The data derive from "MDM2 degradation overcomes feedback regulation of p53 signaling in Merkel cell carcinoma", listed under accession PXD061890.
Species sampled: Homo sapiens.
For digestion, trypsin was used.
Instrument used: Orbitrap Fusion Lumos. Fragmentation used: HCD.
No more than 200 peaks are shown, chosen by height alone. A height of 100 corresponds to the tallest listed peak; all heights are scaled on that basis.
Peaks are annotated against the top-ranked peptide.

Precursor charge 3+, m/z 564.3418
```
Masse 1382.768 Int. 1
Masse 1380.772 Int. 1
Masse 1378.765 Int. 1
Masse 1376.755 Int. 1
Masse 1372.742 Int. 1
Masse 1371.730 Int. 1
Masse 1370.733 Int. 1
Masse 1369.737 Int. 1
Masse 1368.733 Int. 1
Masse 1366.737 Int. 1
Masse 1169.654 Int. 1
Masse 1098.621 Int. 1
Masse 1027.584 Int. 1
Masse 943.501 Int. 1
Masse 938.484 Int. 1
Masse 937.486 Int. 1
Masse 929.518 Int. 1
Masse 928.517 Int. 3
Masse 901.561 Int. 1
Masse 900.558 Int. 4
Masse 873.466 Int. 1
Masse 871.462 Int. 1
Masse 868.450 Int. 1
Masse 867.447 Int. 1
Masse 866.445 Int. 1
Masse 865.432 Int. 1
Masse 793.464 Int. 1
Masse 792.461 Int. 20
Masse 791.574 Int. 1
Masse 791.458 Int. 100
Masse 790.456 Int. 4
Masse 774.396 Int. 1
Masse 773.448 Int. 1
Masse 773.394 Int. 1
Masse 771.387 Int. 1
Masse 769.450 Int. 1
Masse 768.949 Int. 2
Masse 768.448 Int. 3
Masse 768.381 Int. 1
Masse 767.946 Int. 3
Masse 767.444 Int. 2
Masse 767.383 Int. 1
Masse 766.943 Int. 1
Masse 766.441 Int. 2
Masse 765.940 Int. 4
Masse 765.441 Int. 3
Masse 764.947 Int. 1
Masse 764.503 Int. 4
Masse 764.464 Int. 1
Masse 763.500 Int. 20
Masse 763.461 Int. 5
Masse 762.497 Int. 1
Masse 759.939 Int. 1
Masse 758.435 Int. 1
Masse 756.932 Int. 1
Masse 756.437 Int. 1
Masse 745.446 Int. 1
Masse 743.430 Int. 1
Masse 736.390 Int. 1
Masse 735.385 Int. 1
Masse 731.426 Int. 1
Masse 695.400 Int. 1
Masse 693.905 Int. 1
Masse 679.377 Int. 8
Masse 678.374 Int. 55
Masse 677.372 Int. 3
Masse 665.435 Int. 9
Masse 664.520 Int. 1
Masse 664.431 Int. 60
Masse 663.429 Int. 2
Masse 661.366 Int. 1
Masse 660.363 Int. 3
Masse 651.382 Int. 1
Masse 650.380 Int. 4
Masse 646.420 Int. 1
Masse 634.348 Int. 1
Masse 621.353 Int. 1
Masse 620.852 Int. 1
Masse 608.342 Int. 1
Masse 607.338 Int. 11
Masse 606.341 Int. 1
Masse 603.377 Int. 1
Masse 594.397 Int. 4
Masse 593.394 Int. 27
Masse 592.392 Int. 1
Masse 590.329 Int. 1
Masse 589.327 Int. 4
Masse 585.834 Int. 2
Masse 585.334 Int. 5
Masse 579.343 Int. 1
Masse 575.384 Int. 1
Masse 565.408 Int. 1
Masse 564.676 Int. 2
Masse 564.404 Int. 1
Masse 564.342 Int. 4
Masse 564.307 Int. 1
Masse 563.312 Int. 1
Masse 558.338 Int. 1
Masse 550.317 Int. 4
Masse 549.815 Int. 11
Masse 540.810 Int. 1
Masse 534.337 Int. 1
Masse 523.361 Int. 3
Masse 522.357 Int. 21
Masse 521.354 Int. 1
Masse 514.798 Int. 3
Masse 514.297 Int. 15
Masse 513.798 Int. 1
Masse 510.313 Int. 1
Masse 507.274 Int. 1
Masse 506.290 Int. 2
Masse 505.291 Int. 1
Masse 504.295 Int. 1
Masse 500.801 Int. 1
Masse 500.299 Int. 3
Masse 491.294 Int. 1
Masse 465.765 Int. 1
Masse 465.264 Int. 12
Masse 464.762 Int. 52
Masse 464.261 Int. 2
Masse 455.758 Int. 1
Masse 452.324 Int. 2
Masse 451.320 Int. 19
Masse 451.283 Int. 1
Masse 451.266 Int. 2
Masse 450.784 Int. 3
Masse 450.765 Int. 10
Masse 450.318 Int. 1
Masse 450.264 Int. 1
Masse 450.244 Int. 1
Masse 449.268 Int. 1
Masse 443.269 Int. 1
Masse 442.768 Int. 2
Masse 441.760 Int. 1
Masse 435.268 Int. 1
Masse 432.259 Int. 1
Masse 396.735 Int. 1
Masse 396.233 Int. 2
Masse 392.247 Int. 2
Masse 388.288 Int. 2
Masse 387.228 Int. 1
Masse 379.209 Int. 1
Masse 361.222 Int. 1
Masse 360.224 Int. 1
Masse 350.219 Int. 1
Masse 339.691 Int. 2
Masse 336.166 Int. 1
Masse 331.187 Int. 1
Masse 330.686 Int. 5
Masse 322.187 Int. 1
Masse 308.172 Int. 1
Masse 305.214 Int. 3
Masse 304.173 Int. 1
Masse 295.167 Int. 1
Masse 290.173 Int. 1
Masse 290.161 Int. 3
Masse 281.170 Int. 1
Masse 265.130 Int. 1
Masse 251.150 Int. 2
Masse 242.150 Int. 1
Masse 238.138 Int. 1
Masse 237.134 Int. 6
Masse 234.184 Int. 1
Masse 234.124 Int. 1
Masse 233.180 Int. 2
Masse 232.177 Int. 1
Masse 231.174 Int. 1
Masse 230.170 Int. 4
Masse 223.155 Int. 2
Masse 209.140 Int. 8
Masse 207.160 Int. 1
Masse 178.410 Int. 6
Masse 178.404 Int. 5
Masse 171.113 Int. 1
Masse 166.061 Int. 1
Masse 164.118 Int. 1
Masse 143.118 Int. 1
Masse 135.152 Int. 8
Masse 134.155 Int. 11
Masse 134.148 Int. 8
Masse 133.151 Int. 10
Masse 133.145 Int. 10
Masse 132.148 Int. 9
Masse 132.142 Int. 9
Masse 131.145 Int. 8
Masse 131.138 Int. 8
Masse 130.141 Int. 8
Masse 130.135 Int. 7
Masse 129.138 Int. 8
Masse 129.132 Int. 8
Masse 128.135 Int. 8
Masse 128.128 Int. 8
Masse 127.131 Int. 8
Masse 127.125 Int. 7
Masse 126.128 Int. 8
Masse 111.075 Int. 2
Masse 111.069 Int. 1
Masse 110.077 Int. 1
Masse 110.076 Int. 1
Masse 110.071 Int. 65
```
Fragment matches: 451.320 is y1 +K[+304.2071]; 522.357 is y2 +A; 593.394 is y3 +A; 664.431 is y4 +A; 763.500 is y5 +V; 900.558 is y6 +H; 450.784 is y6^2+; 392.247 is b1 +[+304.2071]-S; 449.268 is b2 +G; 506.290 is b3 +G; 607.338 is b4 +T; 678.374 is b5 +A; 791.458 is b6 +L; 928.517 is b7 +H; 464.762 is b7^2+; 1027.584 is b8 +V; 514.297 is b8^2+; 1098.621 is b9 +A; 549.815 is b9^2+; 1169.654 is b10 +A; 585.334 is b10^2+; 620.852 is b11^2+ +A; 575.384 is y3-H2O; 646.420 is y4-H2O; 589.327 is b4-H2O; 660.363 is b5-H2O; 773.448 is b6-H2O; 455.758 is b7-H2O^2+; 505.291 is b8-H2O^2+; 540.810 is b9-H2O^2+; 579.343 is a4; 650.380 is a5; 763.461 is a6; 558.338 is prec-H2O^3+; 564.342 is prec^3+; 143.118 is internal-VA-CO; 171.113 is internal-VA; 209.140 is internal-HV-CO; 223.155 is internal-LH-CO; 237.134 is internal-HV; 242.150 is internal-VAA; 251.150 is internal-LH; 308.172 is internal-HVA; 322.187 is internal-ALH; 350.219 is internal-LHV; 379.209 is internal-HVAA; 110.071 is imm H; 305.214 is cleaved tag; 126.128 is reporter ion; 127.125 is reporter ion; 127.131 is reporter ion; 128.128 is reporter ion; 128.135 is reporter ion; 129.132 is reporter ion; 129.138 is reporter ion; 130.135 is reporter ion; 130.141 is reporter ion; 131.138 is reporter ion; 131.145 is reporter ion; 132.142 is reporter ion; 132.148 is reporter ion; 133.145 is reporter ion; 133.151 is reporter ion; 134.148 is reporter ion; 134.155 is reporter ion; 135.152 is reporter ion; 238.138 is internal-HV isotope; 451.283 is y6^2+ isotope; 452.324 is y1 isotope; 465.264 is b7^2+ isotope; 465.765 is b7^2+ 2nd isotope; 514.798 is b8^2+ isotope; 523.361 is y2 isotope; 550.317 is b9^2+ isotope; 564.676 is prec^3+ isotope; 585.834 is b10^2+ isotope; 590.329 is b4-H2O isotope; 594.397 is y3 isotope; 608.342 is b4 isotope; 621.353 is b11^2+ isotope; 651.382 is a5 isotope; 661.366 is b5-H2O isotope; 665.435 is y4 isotope; 679.377 is b5 isotope; 764.464 is a6 isotope; 764.503 is y5 isotope; 792.461 is b6 isotope; 793.464 is b6 2nd isotope; 901.561 is y6 isotope; 929.518 is b7 isotope
Ranking:
  [+304.2071]-SGGTALHVAAAK[+304.2071] (near certain)
Modified residues: a TMTpro tag on the N-terminus and a TMTpro tag on K12 | Elemental formula: C62[13C]14H129N17[15N]4O21 | Precursor error: +0.8 ppm | Bond coverage: 11 of 11 | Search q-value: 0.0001 | Source protein: Protein phosphatase 1 regulatory subunit 12A (PPP1R12A, O14974) | Location: 198-209 | Protein's organism: Homo sapiens | Residues the ladder does not order: none